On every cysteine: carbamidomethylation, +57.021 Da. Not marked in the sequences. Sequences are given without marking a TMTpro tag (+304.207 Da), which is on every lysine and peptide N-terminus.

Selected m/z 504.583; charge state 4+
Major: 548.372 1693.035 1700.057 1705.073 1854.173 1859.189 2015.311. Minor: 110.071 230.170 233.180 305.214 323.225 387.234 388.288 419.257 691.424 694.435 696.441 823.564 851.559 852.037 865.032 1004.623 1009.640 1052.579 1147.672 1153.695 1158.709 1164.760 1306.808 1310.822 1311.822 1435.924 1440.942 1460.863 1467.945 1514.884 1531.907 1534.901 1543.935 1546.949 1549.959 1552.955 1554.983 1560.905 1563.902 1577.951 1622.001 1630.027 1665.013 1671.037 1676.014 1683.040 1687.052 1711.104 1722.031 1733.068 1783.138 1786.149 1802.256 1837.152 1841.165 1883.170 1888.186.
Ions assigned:
548.372 → y2 +PK
1164.760 → y5 +SPK
851.559 → b2 +KN
1467.945 → b5 +SPK
823.564 → a2
2015.311 → precursor
305.214 → whole tag
Top candidate: KNSPKPK (85%)
Chemical formula: C67[13C]28H163N15[15N]8O22; Theoretical neutral mass: 2014.3045 Da; Share of listed intensity explained: 14%; Bond coverage: 2 of 6; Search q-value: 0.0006; Source protein: Sodium channel protein type 11 subunit alpha (Scn11a, O88457); Taxon: Rattus norvegicus; Measured neutral mass: 2014.303 Da; Residues the ladder does not order: K1-N2, S3-K5, P6-K7

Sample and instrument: Species of origin: Rattus norvegicus. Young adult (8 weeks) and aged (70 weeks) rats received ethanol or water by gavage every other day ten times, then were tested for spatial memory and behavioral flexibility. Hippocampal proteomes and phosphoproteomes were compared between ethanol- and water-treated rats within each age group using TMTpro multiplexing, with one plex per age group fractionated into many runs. Recorded for this sample: material: hippocampus; time: young adult (8 weeks old at start); tmt mix: ethanol gavage and water gavage rats; fraction: 24. The digesting enzyme was trypsin. Measurements were performed with Q Exactive HF as the instrument.